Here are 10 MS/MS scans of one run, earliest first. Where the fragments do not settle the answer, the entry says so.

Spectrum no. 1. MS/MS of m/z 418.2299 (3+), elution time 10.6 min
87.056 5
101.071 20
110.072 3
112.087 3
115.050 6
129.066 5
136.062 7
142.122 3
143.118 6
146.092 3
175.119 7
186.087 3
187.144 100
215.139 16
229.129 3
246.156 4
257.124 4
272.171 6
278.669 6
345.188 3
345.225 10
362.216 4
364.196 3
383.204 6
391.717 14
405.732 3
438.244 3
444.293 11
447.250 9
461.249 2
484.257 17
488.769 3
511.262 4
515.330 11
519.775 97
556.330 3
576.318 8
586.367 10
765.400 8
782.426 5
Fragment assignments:
| m/z | ion |
|---|---|
| 101.071 | imm Q |
| 112.087 | imm R-NH3 |
| 129.066 | int(AG) |
| 175.119 | y1 |
| 186.087 | int(GQ) |
| 187.144 | a2 |
| 215.139 | b2 |
| 257.124 | int(AGQ) |
| 272.171 | y2 |
| 278.669 | y4++ |
| 383.204 | y6-NH3++ |
| 391.717 | y6++ |
| 484.257 | y8++ |
| 511.262 | y9-NH3++ |
| 519.775 | y9++ |
| 556.330 | y4 |
| 576.318 | y10++ |
| 765.400 | y6-NH3 |
| 782.426 | y6 |
Possible peptides: {"TLAGQPEQRPR": "99%"}
Monoisotopic mass: 1251.6684 Da
Backbone bonds with an ion: 7 of 10
Neutral mass: 1251.668 Da

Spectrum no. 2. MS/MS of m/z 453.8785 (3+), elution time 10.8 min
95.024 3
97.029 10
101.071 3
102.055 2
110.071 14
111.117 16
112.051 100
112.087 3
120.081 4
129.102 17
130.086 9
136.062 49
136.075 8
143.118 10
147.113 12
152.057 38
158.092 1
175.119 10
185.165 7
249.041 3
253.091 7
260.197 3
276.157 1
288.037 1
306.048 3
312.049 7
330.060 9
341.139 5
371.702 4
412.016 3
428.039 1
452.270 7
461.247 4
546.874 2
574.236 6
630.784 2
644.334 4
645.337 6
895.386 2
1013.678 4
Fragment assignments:
| m/z | ion |
|---|---|
| 101.071 | imm Q |
| 102.055 | imm E |
| 110.071 | imm H |
| 129.102 | y1-H2O |
| 130.086 | y1-NH3 |
| 147.113 | y1 |
| 185.165 | a2 |
| 276.157 | y2 |
| 574.236 | y10++ |
| 630.784 | y11++ |
| 895.386 | y8 |
Possible peptides: {"VIDHDQSASMEK": "90%"}
Monoisotopic mass: 1358.6136 Da
Backbone bonds with an ion: 5 of 11
Neutral mass: 1358.614 Da

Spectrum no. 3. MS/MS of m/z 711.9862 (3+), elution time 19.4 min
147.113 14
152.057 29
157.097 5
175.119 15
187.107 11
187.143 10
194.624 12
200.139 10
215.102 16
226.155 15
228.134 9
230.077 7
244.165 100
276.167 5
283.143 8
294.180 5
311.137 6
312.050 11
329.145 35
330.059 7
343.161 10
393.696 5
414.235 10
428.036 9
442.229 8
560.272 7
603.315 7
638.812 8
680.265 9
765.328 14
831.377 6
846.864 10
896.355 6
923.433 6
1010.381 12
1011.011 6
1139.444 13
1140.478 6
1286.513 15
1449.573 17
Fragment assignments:
| m/z | ion |
|---|---|
| 147.113 | y1 |
| 187.107 | a2 |
| 200.139 | int(NL-CO) |
| 215.102 | b2 |
| 226.155 | y2-H2O |
| 228.134 | int(NL) |
| 230.077 | int(DN) |
| 244.165 | y2 |
| 311.137 | b3-H2O |
| 329.145 | b3 |
| 343.161 | int(DNL) |
| 414.235 | a4 |
| 442.229 | b4 |
| 765.328 | y15++ |
| 846.864 | y16++ |
| 923.433 | y10 |
Possible peptides: {"VDNLYFENTDGGHANGADPK": "90%"}
Monoisotopic mass: 2132.9399 Da
Backbone bonds with an ion: 7 of 19
Neutral mass: 2132.937 Da

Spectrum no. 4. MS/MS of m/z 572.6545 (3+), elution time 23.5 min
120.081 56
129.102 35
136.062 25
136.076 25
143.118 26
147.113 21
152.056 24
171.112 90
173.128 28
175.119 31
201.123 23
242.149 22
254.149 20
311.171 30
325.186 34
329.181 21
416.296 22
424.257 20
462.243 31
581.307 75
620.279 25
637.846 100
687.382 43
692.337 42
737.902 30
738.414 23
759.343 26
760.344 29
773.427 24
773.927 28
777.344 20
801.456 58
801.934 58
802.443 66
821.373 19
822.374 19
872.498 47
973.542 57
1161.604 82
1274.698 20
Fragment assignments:
| m/z | ion |
|---|---|
| 129.102 | y1-H2O |
| 143.118 | a2 |
| 147.113 | y1 |
| 171.112 | b2 |
| 173.128 | int(TV-CO) |
| 201.123 | int(TV) |
| 242.149 | b3 |
| 325.186 | b4-H2O |
| 329.181 | int(GATV) |
| 416.296 | y3 |
| 424.257 | b5-H2O |
| 581.307 | y11++ |
| 637.846 | y12++ |
| 687.382 | y13++ |
| 737.902 | y14++ |
| 773.427 | y15++ |
| 773.927 | y15++ iso1 |
| 801.456 | y7 |
| 801.934 | y16++ |
| 802.443 | y16++ iso1 |
| 872.498 | y8 |
| 973.542 | y9 |
| 1161.604 | y11 |
| 1274.698 | y12 |
Possible peptides: {"LGATVIGMTAGNVDRLK": "99%"}
Monoisotopic mass: 1714.9400 Da
Backbone bonds with an ion: 11 of 16
Neutral mass: 1714.942 Da

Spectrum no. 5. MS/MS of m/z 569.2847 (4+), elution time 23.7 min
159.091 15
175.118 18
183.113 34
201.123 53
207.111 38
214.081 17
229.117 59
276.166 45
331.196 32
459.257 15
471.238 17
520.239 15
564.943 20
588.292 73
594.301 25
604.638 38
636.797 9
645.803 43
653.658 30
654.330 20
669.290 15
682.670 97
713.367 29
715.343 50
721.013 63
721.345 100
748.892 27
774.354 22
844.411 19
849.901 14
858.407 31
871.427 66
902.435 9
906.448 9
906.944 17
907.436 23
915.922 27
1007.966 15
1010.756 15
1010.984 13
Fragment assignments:
| m/z | ion |
|---|---|
| 159.091 | imm W |
| 201.123 | a2 |
| 229.117 | b2 |
| 331.196 | y3 |
| 459.257 | y5 |
| 588.292 | y6 |
| 604.638 | y16+++ |
| 653.658 | y17+++ |
| 682.670 | y18+++ |
| 721.013 | y19+++ |
| 721.345 | y19+++ iso1 |
| 849.901 | y15++ |
| 871.427 | y8 |
| 906.448 | y16++ |
| 906.944 | y16++ iso1 |
Possible peptides: {"LDSFLEAEARRDPWEGAPSK": "90%"}
Monoisotopic mass: 2273.1077 Da
Backbone bonds with an ion: 9 of 19
Neutral mass: 2273.110 Da

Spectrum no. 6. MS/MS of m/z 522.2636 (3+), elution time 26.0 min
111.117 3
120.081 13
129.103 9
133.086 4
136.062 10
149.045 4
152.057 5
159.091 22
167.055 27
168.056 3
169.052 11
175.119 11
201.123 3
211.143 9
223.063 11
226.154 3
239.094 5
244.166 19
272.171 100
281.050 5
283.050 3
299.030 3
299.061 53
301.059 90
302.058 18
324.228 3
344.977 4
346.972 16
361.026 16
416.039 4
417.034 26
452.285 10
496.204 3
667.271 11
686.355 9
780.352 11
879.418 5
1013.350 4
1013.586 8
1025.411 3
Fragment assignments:
| m/z | ion |
|---|---|
| 159.091 | imm W |
| 175.119 | y1 |
| 201.123 | a2 |
| 272.171 | y2 |
| 667.271 | b6 |
| 686.355 | y5 |
| 780.352 | b7 |
| 879.418 | b8 |
Possible peptides: {"VEDDHALVWLDPR": "90%"}
Monoisotopic mass: 1563.7682 Da
Backbone bonds with an ion: 5 of 12
Neutral mass: 1563.769 Da

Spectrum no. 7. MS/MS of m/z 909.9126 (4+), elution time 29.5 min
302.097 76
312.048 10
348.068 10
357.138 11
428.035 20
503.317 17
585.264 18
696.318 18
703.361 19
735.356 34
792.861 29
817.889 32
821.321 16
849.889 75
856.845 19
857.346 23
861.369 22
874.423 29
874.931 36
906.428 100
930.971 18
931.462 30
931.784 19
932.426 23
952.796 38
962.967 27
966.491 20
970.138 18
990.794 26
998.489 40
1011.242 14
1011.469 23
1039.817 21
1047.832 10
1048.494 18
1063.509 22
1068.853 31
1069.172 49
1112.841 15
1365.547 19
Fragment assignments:
| m/z | ion |
|---|---|
| 302.097 | b3 |
| 503.317 | y5 |
| 585.264 | int(PTRDD) |
| 735.356 | y14++ |
| 792.861 | y15++ |
| 817.889 | y16-CH4SO++ |
| 821.321 | b14++ |
| 849.889 | y16++ |
| 856.845 | b15++ |
| 857.346 | b15++ iso1 |
| 906.428 | y17++ |
| 930.971 | y18-CH4SO++ |
| 952.796 | y26+++ |
| 962.967 | y18++ |
| 966.491 | y19-CH4SO++ |
| 990.794 | y27+++ |
| 998.489 | y19++ |
| 1039.817 | y28+++ |
| 1365.547 | b12 |
Possible peptides: {"ADDMSFNPTRDDFEALLNDSM(+15.99)GGRDFAEGTVVK": "90%"}
Monoisotopic mass: 3635.6144 Da
Backbone bonds with an ion: 12 of 32
Neutral mass: 3635.621 Da

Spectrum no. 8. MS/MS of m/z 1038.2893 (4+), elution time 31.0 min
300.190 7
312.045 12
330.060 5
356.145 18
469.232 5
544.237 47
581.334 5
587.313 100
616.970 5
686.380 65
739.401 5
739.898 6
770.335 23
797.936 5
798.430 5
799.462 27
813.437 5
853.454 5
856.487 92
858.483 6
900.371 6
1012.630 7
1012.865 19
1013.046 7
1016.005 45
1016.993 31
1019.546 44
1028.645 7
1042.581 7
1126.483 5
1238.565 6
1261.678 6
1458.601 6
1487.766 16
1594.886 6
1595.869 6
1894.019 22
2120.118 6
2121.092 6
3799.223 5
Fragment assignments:
| m/z | ion |
|---|---|
| 300.190 | b3 |
| 356.145 | int(PEE) |
| 544.237 | int(PPAYD) |
| 581.334 | b6-NH3 |
| 587.313 | y5 |
| 686.380 | y6 |
| 739.401 | b14-H2O++ |
| 739.898 | b14-NH3++ |
| 797.936 | b15++ |
| 799.462 | y7 |
| 813.437 | b8 |
| 856.487 | y8 |
| 1016.005 | y18++ |
| 1019.546 | y9 |
| 1042.581 | b10 |
| 1261.678 | y11 |
| 1487.766 | y13 |
| 1594.886 | b15 |
| 1894.019 | b18 |
| 2120.118 | b20 |
Possible peptides: {"SIVANLNTTKPDQLVLADPEPPAYDPEELYGIVPTDVR": "90%"}
Monoisotopic mass: 4149.1158 Da
Backbone bonds with an ion: 13 of 37
Neutral mass: 4149.128 Da

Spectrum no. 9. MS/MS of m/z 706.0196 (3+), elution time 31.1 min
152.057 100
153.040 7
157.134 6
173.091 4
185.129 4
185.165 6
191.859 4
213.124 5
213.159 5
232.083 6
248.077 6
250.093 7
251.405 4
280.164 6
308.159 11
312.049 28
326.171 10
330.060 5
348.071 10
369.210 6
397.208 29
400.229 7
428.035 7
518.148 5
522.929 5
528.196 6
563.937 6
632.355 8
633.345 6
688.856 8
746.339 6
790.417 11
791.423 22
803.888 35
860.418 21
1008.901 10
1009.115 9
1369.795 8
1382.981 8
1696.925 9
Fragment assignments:
| m/z | ion |
|---|---|
| 308.159 | b3-H2O |
| 326.171 | b3 |
| 369.210 | a4 |
| 397.208 | b4 |
| 688.856 | y12++ |
| 790.417 | y7 |
| 803.888 | y14++ |
| 860.418 | y15++ |
Possible peptides: {"(-17.03)-QTLALDDMLRDAPGVYAQR": "90%"}
Monoisotopic mass: 2115.0419 Da
Backbone bonds with an ion: 5 of 18
Neutral mass: 2115.037 Da

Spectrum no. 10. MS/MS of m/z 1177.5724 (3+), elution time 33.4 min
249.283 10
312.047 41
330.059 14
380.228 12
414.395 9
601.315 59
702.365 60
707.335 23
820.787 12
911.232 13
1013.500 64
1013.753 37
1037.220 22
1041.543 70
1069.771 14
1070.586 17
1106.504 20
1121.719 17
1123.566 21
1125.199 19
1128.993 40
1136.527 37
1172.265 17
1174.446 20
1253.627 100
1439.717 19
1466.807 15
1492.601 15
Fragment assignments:
| m/z | ion |
|---|---|
| 601.315 | y5 |
| 702.365 | y6 |
| 1041.543 | y9 |
| 1136.527 | b11 |
| 1253.627 | y11 |
Possible peptides: {"GAFTPEMIASMAPNPVIFAM(+15.99)ANPDPEITPEEVK": "40%", "GAFTPEM(+15.99)IASMAPNPVIFAMANPDPEITPEEVK": "10%", "GAFTPEMIASM(+15.99)APNPVIFAMANPDPEITPEEVK": "10%"}
The fragments leave the site open.
Neutral mass: 3529.695 Da

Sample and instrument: The sample was obtained from Caulobacter vibrioides NA1000. Experimental condition: strain: NA1000; material: cells; genotype: wild type; time: exponential phase; medium: PYE; extract: SCX fraction, IMAC phosphopeptide enrichment. For digestion, trypsin was used. Instrument used: Q Exactive. Fragmentation used: HCD.